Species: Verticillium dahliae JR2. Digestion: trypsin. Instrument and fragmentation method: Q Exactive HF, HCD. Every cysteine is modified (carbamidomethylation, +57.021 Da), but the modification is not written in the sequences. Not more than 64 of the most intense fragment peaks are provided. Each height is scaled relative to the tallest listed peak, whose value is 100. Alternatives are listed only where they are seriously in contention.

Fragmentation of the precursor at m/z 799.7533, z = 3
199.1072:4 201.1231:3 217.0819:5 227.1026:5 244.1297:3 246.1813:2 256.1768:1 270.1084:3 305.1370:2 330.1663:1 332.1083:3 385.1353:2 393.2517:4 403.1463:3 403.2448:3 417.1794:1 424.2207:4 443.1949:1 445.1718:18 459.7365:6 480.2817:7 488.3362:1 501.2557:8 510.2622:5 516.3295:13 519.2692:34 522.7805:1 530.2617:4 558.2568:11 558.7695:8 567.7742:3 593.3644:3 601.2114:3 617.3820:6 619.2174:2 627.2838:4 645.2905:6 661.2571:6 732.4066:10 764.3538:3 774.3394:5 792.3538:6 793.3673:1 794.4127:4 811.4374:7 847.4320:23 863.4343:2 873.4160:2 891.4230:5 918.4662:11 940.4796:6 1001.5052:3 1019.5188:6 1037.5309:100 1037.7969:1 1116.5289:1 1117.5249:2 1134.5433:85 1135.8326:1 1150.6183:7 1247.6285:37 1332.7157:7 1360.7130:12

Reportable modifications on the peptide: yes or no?
Yes. Mods: dioxidation on W15.

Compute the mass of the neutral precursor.
2396.238 Da [(m/z − 1.00728) × 3].

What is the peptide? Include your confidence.
RVFITDDATDLIPEW[+31.9898]LSFVK
Conf.: very likely

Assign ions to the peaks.
y8: 1037.5309
b10: 1134.5433
b11: 1247.6285
y8(2+): 519.2692
b7: 847.4320
internal PEW[+31.9898]: 445.1718
b4: 516.3295
b12: 1360.7130
b8: 918.4662
internal IPEW[+31.9898]: 558.2568
b6: 732.4066
b9-H2O(2+): 501.2557
b10-H2O(2+): 558.7695
y9: 1150.6183
a12: 1332.7157
y4: 480.2817
y6: 811.4374
y7: 940.4796
b5: 617.3820
b9: 1019.5188
b8(2+): 459.7365
internal PEW[+31.9898]LSF: 792.3538
internal PEW[+31.9898]LS: 645.2905
b9(2+): 510.2622
internal PE: 227.1026
internal TD: 217.0819
internal PE-CO: 199.1072
y6-NH3: 794.4127
b7(2+): 424.2207
y3: 393.2517
b9-H2O: 1001.5052
b3: 403.2448
b10(2+): 567.7742
y5: 593.3644
internal TDD: 332.1083
internal TDDA: 403.1463
internal LS: 201.1231
y2: 246.1813
b10-NH3: 1117.5249
b2: 256.1768
a4: 488.3362
b10-H2O: 1116.5289
internal ITD: 330.1663

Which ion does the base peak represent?
That peak, m/z 1037.5309, is y8: the last 8 residues (PEWLSFVK), charge 1+.

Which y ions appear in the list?
y2, y3, y4, y5, y6, y7, y8 and y9.

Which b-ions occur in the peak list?
b2, b3, b4, b5, b6, b7, b8, b9, b10, b11 and b12.

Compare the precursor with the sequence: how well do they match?
The calculated m/z is 799.7494, so the error is +4.9 ppm.